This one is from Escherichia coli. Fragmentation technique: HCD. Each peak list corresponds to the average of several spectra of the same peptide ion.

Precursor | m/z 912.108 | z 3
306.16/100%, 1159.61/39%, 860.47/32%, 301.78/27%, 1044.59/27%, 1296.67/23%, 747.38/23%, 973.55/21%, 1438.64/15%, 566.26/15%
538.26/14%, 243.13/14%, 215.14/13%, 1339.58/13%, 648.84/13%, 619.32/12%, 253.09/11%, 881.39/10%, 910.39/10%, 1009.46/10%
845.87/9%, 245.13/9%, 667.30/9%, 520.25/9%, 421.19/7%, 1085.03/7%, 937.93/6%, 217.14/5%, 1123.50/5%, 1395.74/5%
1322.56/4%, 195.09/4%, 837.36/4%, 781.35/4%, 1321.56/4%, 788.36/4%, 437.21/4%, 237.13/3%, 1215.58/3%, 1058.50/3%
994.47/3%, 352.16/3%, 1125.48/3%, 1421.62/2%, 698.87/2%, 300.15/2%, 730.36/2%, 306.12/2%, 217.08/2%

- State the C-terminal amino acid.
  R (arginine).

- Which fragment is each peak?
  195.09 GH internal
215.14 a2
217.08 SE internal
237.13 VH internal
243.13 b2
253.09 HD internal
300.15 DAL internal
306.16 y2
352.16 VHD internal
421.19 y3
437.21 HDAL internal
520.25 y4
538.26 a5
566.26 b5
619.32 y5
648.84 y11 2+
667.30 b6
730.36 y6-NH3
747.38 y6
781.35 b7
788.36 b14 2+
837.36 b15-NH3 2+
845.87 b15 2+
860.47 y7
881.39 b16 2+
910.39 b8
937.93 b17 2+
973.55 y8
994.47 b18 2+
1009.46 b9
1044.59 y9
1058.50 b19 2+
1085.03 y19 2+
1123.50 b10
1159.61 y10
1296.67 y11
1321.56 b12-H2O
1322.56 b12-NH3
1339.58 b12
1395.74 y12
1421.62 b13-NH3
1438.64 b13

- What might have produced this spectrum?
  LEEGHTNEVNSEVHDALLQVVDMR (prob. 99%)

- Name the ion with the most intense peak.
  m/z 306.16 represents y2, namely the last 2 residues (MR), charge 1+.

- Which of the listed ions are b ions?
  b2, b5, b6, b7, b8, b9, b10, b12, b13, b14, b15, b16, b17, b18 and b19.

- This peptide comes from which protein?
  Mechanosensitive channel MscK (mscK, P77338), residues 396 to 419.

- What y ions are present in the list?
  y2, y3, y4, y5, y6, y7, y8, y9, y10, y11, y12 and y19.